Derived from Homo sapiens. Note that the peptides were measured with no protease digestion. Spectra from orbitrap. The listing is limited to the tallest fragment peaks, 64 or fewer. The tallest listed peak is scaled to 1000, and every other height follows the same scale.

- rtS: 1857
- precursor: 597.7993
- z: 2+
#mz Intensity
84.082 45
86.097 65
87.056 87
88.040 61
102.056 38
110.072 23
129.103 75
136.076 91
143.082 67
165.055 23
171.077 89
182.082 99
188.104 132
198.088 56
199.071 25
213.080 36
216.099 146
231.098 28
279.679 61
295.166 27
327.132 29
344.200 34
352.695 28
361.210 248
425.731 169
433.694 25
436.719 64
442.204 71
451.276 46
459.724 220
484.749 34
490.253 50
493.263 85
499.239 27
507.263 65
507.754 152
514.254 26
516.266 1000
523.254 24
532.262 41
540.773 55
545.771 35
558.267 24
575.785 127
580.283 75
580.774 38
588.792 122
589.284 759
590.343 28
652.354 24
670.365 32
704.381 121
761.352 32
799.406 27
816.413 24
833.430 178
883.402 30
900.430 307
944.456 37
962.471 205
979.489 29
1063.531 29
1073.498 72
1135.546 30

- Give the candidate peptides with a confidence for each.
  NTEENRRLY 99%

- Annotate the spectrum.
  589.284 -> precursor-NH3 2+, 900.430 -> b7, 361.210 -> y5 2+, 962.471 -> y7-NH3, 833.430 -> y6-NH3, 425.731 -> y6 2+, 216.099 -> b2, 188.104 -> a2, 588.792 -> precursor-H2O 2+, 704.381 -> y5-NH3, 182.082 -> y1, 136.076 -> immonium Y, 87.056 -> a1, 442.204 -> b7-NH3 2+, 86.097 -> immonium L/I, 507.263 -> b8 2+, 198.088 -> b2-H2O, 540.773 -> y8 2+, 490.253 -> y7 2+, 532.262 -> y8-NH3 2+, 102.056 -> immonium E, 883.402 -> b7-NH3, 327.132 -> b3-H2O, 352.695 -> y5-NH3 2+, 590.343 -> y4-NH3, 231.098 -> internal TE, 295.166 -> y2, 199.071 -> b2-NH3

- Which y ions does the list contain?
  y1, y2, y5, y6, y7 and y8.

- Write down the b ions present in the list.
  b2, b7 and b8.

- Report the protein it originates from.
  Fructose-bisphosphate aldolase C (ALDOC, P09972), residues 51 to 59.